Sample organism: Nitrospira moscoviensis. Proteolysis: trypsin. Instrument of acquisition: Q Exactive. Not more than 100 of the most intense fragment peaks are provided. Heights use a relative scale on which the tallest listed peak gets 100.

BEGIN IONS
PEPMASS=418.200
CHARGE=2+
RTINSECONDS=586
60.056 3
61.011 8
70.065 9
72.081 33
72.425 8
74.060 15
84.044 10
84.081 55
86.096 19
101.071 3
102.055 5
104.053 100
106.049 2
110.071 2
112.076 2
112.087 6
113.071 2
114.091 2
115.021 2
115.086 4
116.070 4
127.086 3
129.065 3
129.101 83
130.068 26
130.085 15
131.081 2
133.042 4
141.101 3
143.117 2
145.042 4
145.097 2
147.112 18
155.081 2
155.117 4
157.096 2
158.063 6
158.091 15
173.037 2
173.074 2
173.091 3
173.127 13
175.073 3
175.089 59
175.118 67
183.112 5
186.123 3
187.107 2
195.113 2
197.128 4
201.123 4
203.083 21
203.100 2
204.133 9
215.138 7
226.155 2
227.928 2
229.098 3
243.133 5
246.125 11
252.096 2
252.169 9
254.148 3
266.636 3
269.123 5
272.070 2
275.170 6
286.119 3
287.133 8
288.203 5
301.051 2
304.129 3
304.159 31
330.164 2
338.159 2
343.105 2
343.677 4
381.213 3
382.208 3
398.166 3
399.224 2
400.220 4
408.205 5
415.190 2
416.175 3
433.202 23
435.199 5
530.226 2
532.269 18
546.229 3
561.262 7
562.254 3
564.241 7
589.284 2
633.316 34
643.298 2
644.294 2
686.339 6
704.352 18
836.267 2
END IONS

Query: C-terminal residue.
Arginine, R.

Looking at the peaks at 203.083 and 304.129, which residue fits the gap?
The spacing comes out at 101.046. That corresponds to threonine (T), residue mass 101.048.

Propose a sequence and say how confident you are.
MATVEER
Probability correct: 99%

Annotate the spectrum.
{"imm V": 72.081, "imm T": 74.060, "imm E-18": 84.044, "imm E": 102.055, "imm M": 104.053, "imm R-17": 112.087, "AT-28 internal": 145.097, "AT-18 internal": 155.081, "y1-17": 158.091, "AT internal": 173.091, "TV-28 internal": 173.127, "a2": 175.089, "y1": 175.118, "TV-18 internal": 183.112, "TV internal": 201.123, "b2": 203.083, "y4(2+)": 266.636, "b3-18": 286.119, "y2-17": 287.133, "b3": 304.129, "y2": 304.159, "TVE internal": 330.164, "y6-18(2+)": 343.677, "y3-18": 415.190, "y3-17": 416.175, "y3": 433.202, "y4": 532.269, "y5": 633.316, "y6-18": 686.339, "y6": 704.352}

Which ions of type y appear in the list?
y1, y2, y3, y4, y5 and y6.

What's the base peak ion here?
m/z 104.053 corresponds to imm M, i.e. the immonium ion of methionine.

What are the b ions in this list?
b2 and b3.

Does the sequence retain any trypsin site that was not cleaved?
Count: 0.